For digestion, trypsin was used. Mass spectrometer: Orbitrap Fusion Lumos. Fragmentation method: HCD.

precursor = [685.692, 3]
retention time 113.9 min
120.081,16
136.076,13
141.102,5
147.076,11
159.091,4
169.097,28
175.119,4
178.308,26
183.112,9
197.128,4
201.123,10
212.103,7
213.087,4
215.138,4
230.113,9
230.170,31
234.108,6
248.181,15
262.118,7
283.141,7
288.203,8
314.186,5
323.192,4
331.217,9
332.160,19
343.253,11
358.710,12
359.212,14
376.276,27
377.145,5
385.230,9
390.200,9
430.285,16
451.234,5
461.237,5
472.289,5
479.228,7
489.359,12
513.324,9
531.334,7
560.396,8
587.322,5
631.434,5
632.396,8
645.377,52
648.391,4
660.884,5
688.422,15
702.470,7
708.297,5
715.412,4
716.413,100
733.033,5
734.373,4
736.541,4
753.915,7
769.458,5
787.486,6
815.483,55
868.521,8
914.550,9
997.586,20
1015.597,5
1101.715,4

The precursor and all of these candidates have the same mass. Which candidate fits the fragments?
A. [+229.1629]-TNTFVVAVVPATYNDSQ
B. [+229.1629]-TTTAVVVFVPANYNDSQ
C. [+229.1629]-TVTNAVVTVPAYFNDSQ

Choice C, [+229.1629]-TVTNAVVTVPAYFNDSQ. Tally of matched b and y ions: 3 for A, 3 for B and 10 for C.

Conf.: 99%
Fragment assignments: y1 at 147.076, y2 at 234.108, b1 at 331.217, b2 at 430.285, b3 at 531.334, b4 at 645.377, b5 at 716.413, b6 at 815.483, b7 at 914.550, b8 at 1015.597, b3-H2O at 513.324, b8-H2O at 997.586, a5 at 688.422, a6 at 787.486, int. PA-CO at 141.102, int. PA at 169.097, int. VT-H2O at 183.112, int. VP at 197.128, int. VT at 201.123, int. FN at 262.118, int. PAY at 332.160, int. FND at 377.145, int. PAYF at 479.228, int. PAYFND at 708.297, immonium F at 120.081, immonium Y at 136.076, cleaved tag at 230.170